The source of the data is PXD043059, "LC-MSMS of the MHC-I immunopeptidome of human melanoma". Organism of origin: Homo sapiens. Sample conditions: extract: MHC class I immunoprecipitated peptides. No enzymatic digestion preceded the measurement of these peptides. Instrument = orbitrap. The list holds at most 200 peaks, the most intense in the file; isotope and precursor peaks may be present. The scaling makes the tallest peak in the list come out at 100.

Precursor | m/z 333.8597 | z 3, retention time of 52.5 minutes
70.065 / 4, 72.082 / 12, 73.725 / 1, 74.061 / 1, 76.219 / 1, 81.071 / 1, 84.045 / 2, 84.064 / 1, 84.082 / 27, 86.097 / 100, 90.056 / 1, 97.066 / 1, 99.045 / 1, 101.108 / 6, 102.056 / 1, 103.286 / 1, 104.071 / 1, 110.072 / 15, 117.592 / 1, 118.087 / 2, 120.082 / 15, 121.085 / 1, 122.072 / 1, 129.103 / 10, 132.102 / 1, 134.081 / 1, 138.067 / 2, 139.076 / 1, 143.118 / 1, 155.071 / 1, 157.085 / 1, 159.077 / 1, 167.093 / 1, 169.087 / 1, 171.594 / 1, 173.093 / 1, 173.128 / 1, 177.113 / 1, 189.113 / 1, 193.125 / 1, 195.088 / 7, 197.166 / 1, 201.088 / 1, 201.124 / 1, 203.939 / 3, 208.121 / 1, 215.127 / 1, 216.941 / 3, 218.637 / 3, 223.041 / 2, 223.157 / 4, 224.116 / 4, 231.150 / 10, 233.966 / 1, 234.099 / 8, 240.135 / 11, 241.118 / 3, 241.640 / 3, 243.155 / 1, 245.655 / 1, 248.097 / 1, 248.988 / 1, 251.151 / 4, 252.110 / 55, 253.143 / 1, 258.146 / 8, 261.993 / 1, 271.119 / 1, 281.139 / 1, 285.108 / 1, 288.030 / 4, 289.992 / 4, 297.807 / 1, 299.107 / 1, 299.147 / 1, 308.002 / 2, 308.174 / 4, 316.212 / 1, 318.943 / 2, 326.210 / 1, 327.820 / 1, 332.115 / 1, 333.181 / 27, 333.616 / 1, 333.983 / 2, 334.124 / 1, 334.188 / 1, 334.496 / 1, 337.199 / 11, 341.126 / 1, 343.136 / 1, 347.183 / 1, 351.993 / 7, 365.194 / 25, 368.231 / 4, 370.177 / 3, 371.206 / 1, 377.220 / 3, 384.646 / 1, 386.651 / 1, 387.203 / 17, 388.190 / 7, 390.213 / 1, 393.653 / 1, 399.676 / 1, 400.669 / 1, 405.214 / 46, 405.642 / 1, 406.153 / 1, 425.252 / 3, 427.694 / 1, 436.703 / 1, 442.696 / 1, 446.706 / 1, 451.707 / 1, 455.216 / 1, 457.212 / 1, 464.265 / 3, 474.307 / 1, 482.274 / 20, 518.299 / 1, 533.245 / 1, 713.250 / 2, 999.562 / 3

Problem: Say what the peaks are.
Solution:
118.087 → y1
368.231 → y3
425.252 → y4
482.274 → y5
241.640 → y5 2+
258.146 → b2
405.214 → b3
518.299 → b4
240.135 → b2-H2O
241.118 → b2-NH3
387.203 → b3-H2O
388.190 → b3-NH3
101.108 → a1
377.220 → a3
999.562 → precursor
167.093 → int. GH-CO
195.088 → int. GH
223.157 → int. HI-CO
251.151 → int. HI
252.110 → int. GGH
308.174 → int. GHI
365.194 → int. LGGH
72.082 → imm. V
84.045 → imm. E-H2O
84.082 → imm. K-NH3
86.097 → imm. L/I
102.056 → imm. E
110.072 → imm. H
120.082 → imm. F
121.085 → imm. F M+1

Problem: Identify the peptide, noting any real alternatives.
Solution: KEFLGGHIV, probability 99%

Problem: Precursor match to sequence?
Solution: The theoretical m/z is 333.8589, which gives an error of +2.4 ppm.

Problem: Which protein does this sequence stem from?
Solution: Zinc finger protein 654 (ZNF654, Q8IZM8), residues 552 to 560.